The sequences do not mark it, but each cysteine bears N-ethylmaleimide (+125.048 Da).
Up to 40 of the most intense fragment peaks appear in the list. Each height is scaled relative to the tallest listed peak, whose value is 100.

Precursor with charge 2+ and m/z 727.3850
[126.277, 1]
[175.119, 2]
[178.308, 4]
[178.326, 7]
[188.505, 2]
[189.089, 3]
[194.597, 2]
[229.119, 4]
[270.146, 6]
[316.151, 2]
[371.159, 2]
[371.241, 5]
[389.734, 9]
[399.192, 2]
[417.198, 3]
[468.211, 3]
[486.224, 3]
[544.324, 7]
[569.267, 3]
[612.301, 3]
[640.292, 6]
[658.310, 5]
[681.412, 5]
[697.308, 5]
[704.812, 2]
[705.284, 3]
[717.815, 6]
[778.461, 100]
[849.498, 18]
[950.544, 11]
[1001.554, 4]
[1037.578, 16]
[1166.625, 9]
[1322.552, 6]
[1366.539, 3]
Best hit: TSVESTAPPAAAPVR
Confidence in the match: 99%
Modified residues: none | Elemental formula: C62H104N18O22 | Error: -1.2 ppm | Cleavages seen: 9 of 14 | Neutral mass: 1452.755 Da | Residues whose order the peaks leave open: T1-S2, P9-A12, P13-V14
Peak annotations: 175.119 [y1] | 189.089 [b2] | 229.119 [internal-VE] | 270.146 [b3-H2O] | 316.151 [internal-SVE] | 371.241 [y3] | 389.734 [y8^2] | 399.192 [b4-H2O] | 417.198 [b4] | 486.224 [b5-H2O] | 658.310 [b7-H2O] | 681.412 [y7] | 778.461 [y8] | 849.498 [y9] | 950.544 [y10] | 1037.578 [y11] | 1166.625 [y12]

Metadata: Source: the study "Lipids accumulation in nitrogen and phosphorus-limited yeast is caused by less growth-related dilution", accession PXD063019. Species in the dataset: Yarrowia lipolytica and Rhodotorula toruloides. Sample details: strain: IFO0880; material: cells; method: label-free data-dependent acquisition, Orbitrap Fusion Lumos. The protease here was trypsin. How were the ions fragmented? By HCD.